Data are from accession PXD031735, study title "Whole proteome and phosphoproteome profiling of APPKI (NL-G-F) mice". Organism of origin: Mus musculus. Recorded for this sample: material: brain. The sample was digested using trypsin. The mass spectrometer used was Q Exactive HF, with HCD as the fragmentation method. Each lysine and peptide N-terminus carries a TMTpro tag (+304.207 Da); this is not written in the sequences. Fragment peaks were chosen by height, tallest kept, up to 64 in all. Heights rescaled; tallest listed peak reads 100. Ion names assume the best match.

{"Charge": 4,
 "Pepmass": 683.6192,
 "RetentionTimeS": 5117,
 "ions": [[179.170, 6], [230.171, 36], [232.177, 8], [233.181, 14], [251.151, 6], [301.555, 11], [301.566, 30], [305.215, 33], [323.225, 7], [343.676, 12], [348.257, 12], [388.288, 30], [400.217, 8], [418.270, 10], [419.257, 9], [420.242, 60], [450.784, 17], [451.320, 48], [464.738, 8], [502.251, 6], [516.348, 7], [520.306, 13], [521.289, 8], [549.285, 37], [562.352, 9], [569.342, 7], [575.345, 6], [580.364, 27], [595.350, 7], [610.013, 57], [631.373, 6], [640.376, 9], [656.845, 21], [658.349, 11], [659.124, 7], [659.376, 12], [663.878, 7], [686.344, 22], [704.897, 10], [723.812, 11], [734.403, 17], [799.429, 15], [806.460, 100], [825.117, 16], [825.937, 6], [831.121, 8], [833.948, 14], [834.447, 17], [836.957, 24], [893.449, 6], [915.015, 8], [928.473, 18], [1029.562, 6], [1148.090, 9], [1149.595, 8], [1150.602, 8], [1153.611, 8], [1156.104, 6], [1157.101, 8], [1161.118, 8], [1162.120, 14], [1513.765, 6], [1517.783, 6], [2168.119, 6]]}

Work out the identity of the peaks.
451.32 is y1 +K | 580.36 is y2 +E | 806.46 is y4 +PE | 420.24 is b1 +D | 549.29 is b2 +E | 686.34 is b3 +H | 343.68 is b3^2 | 799.43 is b4 +L | 400.22 is b4^2 | 928.47 is b5 +E | 464.74 is b5^2 | 656.85 is b8^2 +LRD | 562.35 is y2-18 | 1517.78 is y7-17 | 836.96 is y8-18^2 | 1148.09 is y13-17^2 | 658.35 is a3 | 659.12 is parent-98^4 | 251.15 is int HL | 305.22 is cleaved tag | 659.38 is parent-98^4 13C

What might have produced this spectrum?
DEHLELRDKT[Phospho]PEEK
Estimated probability: 99%

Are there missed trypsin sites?
Missed cleavages: 2; C-terminal to R7 and K9.

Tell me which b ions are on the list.
b1, b2, b3, b4, b5 and b8.

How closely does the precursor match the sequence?
Error +2.4 ppm vs. calculated m/z 683.6176.